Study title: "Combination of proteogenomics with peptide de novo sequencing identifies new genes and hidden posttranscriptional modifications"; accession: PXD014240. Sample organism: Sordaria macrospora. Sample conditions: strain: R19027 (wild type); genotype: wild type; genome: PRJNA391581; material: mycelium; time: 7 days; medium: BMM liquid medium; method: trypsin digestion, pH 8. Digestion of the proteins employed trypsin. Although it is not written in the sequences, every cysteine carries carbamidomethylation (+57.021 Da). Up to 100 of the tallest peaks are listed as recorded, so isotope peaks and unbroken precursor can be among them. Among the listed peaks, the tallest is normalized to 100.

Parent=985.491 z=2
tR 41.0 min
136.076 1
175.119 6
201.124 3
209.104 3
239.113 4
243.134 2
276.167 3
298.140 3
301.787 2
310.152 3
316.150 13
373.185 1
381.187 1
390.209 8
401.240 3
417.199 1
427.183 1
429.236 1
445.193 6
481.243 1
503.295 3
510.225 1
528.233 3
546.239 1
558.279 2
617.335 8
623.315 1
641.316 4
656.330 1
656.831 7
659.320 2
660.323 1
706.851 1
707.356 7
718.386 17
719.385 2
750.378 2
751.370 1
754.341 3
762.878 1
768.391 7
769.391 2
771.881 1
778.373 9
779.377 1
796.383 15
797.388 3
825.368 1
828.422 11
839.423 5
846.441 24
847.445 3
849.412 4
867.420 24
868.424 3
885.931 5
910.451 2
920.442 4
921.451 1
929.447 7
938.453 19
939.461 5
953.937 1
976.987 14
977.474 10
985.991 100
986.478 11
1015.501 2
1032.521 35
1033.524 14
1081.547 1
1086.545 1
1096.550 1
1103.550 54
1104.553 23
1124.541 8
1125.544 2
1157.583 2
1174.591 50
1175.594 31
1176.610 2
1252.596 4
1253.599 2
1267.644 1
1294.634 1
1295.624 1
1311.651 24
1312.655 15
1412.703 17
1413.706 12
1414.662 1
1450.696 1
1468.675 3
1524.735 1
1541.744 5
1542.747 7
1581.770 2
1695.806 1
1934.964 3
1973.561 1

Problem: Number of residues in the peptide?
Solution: Length: 17 residues.

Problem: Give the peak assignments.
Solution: y1 175.119; y2 276.167; y3 390.209; y4 503.295; y5 617.335; y6 718.386; y7 846.441; y8 1032.521; y9 1103.550; y10 1174.591; y11 1311.651; y11²⁺ 656.330; y12 1412.703; y12²⁺ 706.851; y13 1541.744; b2 201.124; b3 316.150; b4 429.236; b5 558.279; b6 659.320; b7 796.383; b8 867.420; b9 938.453; b10 1124.541; b11 1252.596; y3-NH3 373.185; y7-H2O 828.422; y8-NH3 1015.501; y9-NH3 1086.545; y10-NH3 1157.583; y11-NH3 1294.634; y13-NH3 1524.735; b3-H2O 298.140; b6-H2O 641.316; b7-H2O 778.373; b8-H2O 849.412; b9-H2O 920.442; a4 401.240; a7 768.391; a8 839.423; p-NH3²⁺ 976.987; int(HA) 209.104; int(TH) 239.113; int(LE) 243.134; int(THA) 310.152; int(THAA) 381.187; int(SDLE) 445.193; int(LETH) 481.243; b6 isotope 660.323; y6 isotope 719.385; a7 isotope 769.391; b7-H2O isotope 779.377; b7 isotope 797.388; y7 isotope 847.445; b8 isotope 868.424; b9-H2O isotope 921.451; b9 isotope 939.461; y8 isotope 1033.524; y9 isotope 1104.553; b10 isotope 1125.544; y10 isotope 1175.594; b11 isotope 1253.599; y11 isotope 1312.655; y12 isotope 1413.706; y13 isotope 1542.747

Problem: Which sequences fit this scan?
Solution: ISDLETHAAWQTNINTR [high, 99%]

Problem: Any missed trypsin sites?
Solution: No missed cleavages.